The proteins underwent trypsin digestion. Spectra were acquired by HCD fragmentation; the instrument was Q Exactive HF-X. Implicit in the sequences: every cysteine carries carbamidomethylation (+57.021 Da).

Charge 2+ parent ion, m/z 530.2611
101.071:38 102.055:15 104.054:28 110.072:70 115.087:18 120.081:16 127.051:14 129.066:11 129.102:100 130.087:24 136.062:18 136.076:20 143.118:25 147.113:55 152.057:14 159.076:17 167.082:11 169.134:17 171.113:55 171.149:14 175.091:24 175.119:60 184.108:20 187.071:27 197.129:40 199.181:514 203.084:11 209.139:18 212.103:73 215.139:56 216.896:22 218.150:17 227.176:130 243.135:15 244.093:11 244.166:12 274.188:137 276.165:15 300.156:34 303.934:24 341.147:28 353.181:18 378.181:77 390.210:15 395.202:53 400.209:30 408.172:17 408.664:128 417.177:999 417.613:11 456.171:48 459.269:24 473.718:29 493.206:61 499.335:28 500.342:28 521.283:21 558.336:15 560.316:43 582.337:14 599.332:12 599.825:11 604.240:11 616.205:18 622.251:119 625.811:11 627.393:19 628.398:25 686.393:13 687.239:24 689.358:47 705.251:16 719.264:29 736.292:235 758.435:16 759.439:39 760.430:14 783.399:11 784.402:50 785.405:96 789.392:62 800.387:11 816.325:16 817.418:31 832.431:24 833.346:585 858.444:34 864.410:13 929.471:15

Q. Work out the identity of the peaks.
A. 102.055 (immonium E), 129.102 (y1-H2O), 130.087 (y1-NH3), 147.113 (y1), 184.108 (int PN-CO), 199.181 (a2), 212.103 (int PN), 218.150 (y2), 227.176 (b2), 244.093 (int NE), 341.147 (int PNE), 378.181 (y3), 408.172 (y7-H2O(2+)), 408.664 (y7-NH3(2+)), 417.177 (y7(2+)), 456.171 (int PNED), 473.718 (y8(2+)), 493.206 (y4), 604.240 (y5-H2O), 616.205 (int PNEDC), 622.251 (y5), 687.239 (int PNEDCA), 719.264 (y6-NH3), 736.292 (y6), 816.325 (y7-NH3), 833.346 (y7)

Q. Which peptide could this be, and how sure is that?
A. LLPNEDCAK (99%)

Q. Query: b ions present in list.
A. b2.

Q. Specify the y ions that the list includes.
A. y1, y2, y3, y4, y5, y6, y7 and y8.

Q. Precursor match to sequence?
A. Error in ppm: +0.9 (calculated m/z 530.2606).

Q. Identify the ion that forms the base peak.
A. Assignment for m/z 417.177: y7(2+), i.e. the last 7 residues (PNEDCAK), charge 2+.